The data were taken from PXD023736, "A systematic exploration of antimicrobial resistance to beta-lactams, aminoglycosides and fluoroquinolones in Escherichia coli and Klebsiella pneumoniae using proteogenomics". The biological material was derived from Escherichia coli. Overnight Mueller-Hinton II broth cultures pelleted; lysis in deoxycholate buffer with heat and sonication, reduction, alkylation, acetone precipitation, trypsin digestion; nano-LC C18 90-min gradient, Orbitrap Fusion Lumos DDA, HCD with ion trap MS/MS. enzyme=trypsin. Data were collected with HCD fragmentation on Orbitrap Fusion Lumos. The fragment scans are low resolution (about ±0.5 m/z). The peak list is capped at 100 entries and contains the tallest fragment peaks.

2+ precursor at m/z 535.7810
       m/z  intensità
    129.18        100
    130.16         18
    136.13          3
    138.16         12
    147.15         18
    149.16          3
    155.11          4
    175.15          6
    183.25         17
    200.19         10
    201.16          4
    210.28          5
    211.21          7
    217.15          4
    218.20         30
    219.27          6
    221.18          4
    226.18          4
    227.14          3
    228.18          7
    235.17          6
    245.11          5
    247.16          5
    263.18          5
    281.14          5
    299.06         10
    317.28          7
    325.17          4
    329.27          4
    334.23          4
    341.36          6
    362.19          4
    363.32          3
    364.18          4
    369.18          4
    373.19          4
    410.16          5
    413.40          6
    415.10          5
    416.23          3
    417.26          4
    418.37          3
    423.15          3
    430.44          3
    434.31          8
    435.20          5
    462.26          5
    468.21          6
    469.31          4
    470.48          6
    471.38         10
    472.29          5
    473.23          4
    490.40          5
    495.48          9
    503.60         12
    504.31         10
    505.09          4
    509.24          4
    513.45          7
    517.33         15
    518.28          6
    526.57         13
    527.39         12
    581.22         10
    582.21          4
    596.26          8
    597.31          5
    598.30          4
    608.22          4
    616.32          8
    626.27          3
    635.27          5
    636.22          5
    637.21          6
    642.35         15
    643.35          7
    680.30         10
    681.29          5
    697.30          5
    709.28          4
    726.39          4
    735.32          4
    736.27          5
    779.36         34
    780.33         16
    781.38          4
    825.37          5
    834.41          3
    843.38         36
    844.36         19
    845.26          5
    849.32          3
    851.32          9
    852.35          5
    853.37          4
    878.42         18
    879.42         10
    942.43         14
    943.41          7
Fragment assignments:
y1	147.15
y2	218.20
y4	434.31
y5	581.22
y6	680.30
y7	843.38
y8	942.43
b2	228.18
y1-H2O	129.18
b2-NH3	211.21
b3-H2O	373.19
a2	200.19
precursor-H2O++	526.57
Y immonium	136.13
y5 13C	582.21
y6 13C	681.29
y7 13C	844.36
y8 13C	943.41
Candidate sequences: {"KVYVM[Oxidation]SEAK": "99%"}
Molecular formula: C47H79N11O15S
Mass error: -0.3 ppm
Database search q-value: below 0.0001
Observed mass: 1069.547 Da
Order taken from the database: S6-E7